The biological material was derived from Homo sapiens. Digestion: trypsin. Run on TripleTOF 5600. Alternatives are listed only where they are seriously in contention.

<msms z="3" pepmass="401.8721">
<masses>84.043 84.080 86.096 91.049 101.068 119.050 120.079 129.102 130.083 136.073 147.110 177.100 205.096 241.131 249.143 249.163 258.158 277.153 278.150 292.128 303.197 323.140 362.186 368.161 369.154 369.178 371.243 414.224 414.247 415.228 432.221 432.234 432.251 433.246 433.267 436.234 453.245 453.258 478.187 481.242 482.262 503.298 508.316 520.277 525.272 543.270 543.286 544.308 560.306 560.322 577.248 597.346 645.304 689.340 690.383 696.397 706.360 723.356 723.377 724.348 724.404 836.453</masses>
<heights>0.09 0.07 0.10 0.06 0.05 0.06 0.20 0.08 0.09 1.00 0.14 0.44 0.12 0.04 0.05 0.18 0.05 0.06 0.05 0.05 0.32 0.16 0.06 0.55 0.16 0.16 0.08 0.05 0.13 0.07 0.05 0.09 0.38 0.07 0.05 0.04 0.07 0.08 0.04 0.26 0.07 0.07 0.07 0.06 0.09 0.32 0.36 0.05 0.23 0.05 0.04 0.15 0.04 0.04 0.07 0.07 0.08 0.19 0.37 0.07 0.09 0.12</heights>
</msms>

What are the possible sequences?
GFYIYQEGVK (confidence 99%)

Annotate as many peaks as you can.
147.11 -> y1, 432.25 -> y4, 560.31 -> y5, 723.38 -> y6, 362.19 -> y6++, 836.45 -> y7, 205.10 -> b2, 368.16 -> b3, 481.24 -> b4, 129.10 -> y1-H2O, 543.27 -> y5-NH3, 177.10 -> a2, 84.04 -> immonium E-H2O, 84.08 -> immonium K-NH3, 86.10 -> immonium L/I, 120.08 -> immonium F

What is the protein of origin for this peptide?
Trifunctional enzyme subunit alpha, mitochondrial (HADHA, P40939), residues 635 to 644.